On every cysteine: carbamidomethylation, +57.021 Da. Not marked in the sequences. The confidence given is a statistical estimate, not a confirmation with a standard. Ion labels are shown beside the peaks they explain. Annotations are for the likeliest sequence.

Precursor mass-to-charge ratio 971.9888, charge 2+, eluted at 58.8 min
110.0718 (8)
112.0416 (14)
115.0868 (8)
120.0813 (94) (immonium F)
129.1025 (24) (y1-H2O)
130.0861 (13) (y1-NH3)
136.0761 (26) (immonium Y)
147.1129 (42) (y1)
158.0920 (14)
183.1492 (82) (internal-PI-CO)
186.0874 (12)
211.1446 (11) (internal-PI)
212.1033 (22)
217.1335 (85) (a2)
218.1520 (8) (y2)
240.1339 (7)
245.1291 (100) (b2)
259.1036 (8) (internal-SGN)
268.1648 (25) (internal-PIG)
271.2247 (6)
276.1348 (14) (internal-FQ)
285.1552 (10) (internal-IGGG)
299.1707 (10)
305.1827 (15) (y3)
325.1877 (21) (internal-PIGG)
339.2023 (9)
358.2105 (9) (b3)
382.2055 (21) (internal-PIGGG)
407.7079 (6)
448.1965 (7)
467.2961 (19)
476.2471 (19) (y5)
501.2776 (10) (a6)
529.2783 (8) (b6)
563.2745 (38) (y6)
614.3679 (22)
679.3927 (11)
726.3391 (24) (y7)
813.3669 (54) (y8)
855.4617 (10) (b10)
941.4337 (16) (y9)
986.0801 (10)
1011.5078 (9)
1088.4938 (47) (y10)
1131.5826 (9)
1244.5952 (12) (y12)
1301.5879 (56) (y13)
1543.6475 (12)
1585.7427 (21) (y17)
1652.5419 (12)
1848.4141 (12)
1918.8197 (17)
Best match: FPIGGGIGGVFQSYSGNSAK
Estimated confidence: 99%
Modifications: none | Calculated mass: 1941.9585 Da | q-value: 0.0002

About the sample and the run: Sample details: organism: Treponema pedis; material: cell pellet. The digesting enzyme was trypsin. The peptides were measured on Q Exactive.